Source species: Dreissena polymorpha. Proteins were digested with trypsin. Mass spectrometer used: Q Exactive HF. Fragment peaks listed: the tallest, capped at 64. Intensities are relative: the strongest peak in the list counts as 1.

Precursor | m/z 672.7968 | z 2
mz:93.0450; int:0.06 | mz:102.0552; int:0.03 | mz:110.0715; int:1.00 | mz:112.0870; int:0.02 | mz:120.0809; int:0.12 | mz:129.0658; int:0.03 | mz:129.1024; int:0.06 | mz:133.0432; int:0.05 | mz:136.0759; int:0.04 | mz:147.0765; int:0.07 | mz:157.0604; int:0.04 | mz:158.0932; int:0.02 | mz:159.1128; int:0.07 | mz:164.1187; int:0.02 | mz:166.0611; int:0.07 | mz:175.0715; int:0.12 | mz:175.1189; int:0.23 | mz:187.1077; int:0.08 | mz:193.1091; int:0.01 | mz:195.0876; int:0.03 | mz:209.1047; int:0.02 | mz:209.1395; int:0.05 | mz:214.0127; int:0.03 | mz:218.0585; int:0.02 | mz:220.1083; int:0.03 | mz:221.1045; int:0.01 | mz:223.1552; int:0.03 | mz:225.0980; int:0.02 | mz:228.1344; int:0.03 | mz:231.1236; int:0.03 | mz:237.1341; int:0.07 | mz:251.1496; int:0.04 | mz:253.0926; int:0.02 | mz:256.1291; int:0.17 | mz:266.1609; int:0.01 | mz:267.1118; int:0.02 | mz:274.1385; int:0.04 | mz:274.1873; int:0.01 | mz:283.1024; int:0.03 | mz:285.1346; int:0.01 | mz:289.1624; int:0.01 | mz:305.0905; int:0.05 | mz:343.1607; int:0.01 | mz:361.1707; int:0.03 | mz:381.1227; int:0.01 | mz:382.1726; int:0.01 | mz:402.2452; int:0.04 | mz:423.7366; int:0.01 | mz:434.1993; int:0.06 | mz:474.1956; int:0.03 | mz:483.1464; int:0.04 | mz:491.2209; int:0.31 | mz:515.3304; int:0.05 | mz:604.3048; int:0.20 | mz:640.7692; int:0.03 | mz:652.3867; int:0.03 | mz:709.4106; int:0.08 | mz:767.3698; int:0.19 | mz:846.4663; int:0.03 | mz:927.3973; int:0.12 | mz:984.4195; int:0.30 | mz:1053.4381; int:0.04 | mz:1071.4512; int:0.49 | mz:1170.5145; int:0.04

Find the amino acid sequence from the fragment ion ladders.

The 2+ precursor at m/z 672.7968 corresponds to a neutral mass of 1343.579 Da.

We read the y series from the C-terminus, starting from water plus a proton (19.018):
y1 175.1189: +156.1011 = R
y ion 434.1993: +259.0804 = a gap consistent with C(+57.02) + V, or M + Q
y ion 491.2209: +57.0216 = G
y ion 604.3048: +113.0839 = L/I
y ion 767.3698: +163.0650 = Y
y ion 927.3973: +160.0275 = C(+57.02)
y ion 984.4195: +57.0222 = G
y ion 1071.4512: +87.0317 = S
y ion 1170.5145: +99.0633 = V
From the final y ion to the full peptide (MH+): 174.07 = tentatively S + S

b series, N-terminal residue first, counted from a proton (1.007):
b2 175.0715: +174.0642 = tentatively S + S
b3 274.1385: +99.0670 = V
b4 361.1707: +87.0322 = S

Partial sequence: <gap 174.0642>VSGC[+57.0215]YLG<gap 259.0804>R. L = Leu or Ile.

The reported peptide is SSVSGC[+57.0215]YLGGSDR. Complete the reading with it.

Gap 174.0642 -> SS (174.064)
Gap 259.0804 -> GSD (259.080)
Calculated mass 1343.578 Da; observed 1343.579 Da.

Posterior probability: 0.99
Fragment matches: y1+ = 175.1189, y4+ = 434.1993, y5+ = 491.2209, y6+ = 604.3048, y7+ = 767.3698, y8+ = 927.3973, y9+ = 984.4195, y10+ = 1071.4512, y11+ = 1170.5145, b2+ = 175.0715, b3+ = 274.1385, b4+ = 361.1707, y1-NH3+ = 158.0932, y5-NH3+ = 474.1956, y10-H2O+ = 1053.4381, b2-H2O+ = 157.0604, b3-H2O+ = 256.1291, b4-H2O+ = 343.1607, a2+ = 147.0765, int SV-CO = 159.1128, int SV = 187.1077, int GC[+57.0215] = 218.0585, int LGG = 228.1344, int SGC[+57.0215] = 305.0905, int GC[+57.0215]Y = 381.1227, Imm-R-NH3 = 112.0870, Imm-C(cam) = 133.0432, Imm-Y = 136.0759